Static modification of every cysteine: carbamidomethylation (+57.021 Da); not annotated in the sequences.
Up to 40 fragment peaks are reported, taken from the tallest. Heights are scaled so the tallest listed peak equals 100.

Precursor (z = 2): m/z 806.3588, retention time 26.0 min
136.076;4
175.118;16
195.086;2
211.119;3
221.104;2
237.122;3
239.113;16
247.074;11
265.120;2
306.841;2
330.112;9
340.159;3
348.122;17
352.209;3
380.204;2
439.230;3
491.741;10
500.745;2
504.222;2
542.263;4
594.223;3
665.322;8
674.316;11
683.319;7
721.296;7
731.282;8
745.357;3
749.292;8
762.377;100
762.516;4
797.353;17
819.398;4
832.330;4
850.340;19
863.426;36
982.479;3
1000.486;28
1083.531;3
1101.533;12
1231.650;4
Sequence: MDTYTHTPPEYTR
Match probability: 99%
Modifications: none
Error: -0.3 ppm
Source protein: NADH-quinone oxidoreductase subunit I (nuoI, Q1D8T0)
Taxon: Myxococcus xanthus
Order not shown by the fragments: M1-D2, P9-E10, Y11-T12
Annotation:
136.076 → imm Y
175.118 → y1
211.119 → int TH-CO
221.104 → int TH-H2O
237.122 → int TY-CO
239.113 → int TH
247.074 → b2
265.120 → int TY
330.112 → b3-H2O
340.159 → int THT
348.122 → b3
439.230 → y3
491.741 → y8-H2O++
500.745 → y8++
542.263 → y9-H2O++
594.223 → b5-H2O
665.322 → y5
674.316 → y11-H2O++
683.319 → y11++
721.296 → a6
731.282 → b6-H2O
745.357 → y6-NH3
749.292 → b6
762.377 → y6
797.353 → parent-H2O++
832.330 → b7-H2O
850.340 → b7
863.426 → y7
982.479 → y8-H2O
1000.486 → y8
1083.531 → y9-H2O
1101.533 → y9

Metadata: Source organism: Myxococcus xanthus DK 1622. Experimental condition: strain: DK1622 derivative. The protease here was trypsin. What were the spectra measured on? Q Exactive.